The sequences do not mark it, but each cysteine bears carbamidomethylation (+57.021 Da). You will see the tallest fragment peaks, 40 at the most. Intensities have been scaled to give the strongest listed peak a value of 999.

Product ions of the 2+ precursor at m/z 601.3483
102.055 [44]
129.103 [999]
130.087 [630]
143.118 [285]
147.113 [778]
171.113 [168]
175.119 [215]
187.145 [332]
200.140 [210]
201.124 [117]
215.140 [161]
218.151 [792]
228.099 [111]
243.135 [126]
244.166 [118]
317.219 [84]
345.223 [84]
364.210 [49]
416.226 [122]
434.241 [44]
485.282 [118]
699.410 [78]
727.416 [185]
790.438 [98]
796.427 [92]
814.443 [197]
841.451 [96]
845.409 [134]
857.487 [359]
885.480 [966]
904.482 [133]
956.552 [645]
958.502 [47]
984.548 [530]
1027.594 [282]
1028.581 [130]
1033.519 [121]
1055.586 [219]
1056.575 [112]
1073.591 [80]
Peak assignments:
ion	m/z
Imm-E	102.055
y1-H2O	129.103
y1-NH3	130.087
internal-AV-CO	143.118
y1	147.113
internal-AV	171.113
a2	187.145
y2-H2O	200.140
y2-NH3	201.124
b2	215.140
y2	218.151
internal-LE	243.135
y3	317.219
b6++	364.210
b8-H2O++	434.241
b4	485.282
y7-H2O	699.410
b6	727.416
b7-H2O	796.427
b7	814.443
a8	857.487
b8	885.480
a9	956.552
b9	984.548
a10	1027.594
b10	1055.586
Top hit: TLNRLESAVAK (confidence 0.99)
Mods: none | Intensity explained: 84% | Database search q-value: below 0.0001 | Source protein: ATP synthase subunit 5, mitochondrial (atp-5, Q9P602) | Protein positions: 158-168 | Taxon: Neurospora crassa | Order not fixed by the main ion series: T1-L2, N3-R4, L5-E6

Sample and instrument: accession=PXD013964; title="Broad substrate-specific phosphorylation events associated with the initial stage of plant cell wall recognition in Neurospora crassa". Sample origin: Neurospora crassa. Sample conditions: strain: FGSC 2489; genotype: wild type; medium: Vogel's salts, pre-grown on 2% sucrose; treatment: cellobiose; dose: 0.5%; time: 2 minute. Protein digestion was performed with trypsin. The experiment used Q Exactive as its mass spectrometer.